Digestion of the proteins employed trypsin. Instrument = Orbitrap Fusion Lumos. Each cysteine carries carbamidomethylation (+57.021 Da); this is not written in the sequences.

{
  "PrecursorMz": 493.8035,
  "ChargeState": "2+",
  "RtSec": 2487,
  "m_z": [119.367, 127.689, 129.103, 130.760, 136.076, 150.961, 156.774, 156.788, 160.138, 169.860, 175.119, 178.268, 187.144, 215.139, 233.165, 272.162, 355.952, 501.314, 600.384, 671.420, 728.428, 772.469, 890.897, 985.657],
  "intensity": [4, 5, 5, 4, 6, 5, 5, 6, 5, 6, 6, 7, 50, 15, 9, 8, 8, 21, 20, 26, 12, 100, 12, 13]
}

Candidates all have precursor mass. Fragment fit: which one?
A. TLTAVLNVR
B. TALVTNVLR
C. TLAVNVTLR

Option A, TLTAVLNVR. Matches (b and y ions) = 6 for A, 2 for B and 3 for C.

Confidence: 99%
Fragment annotation: {"y1 +R": 175.119, "y4 +LNV": 501.314, "y5 +V": 600.384, "y6 +A": 671.420, "y7 +T": 772.469, "b2 +TL": 215.139, "a2": 187.144, "internal TAV": 272.162}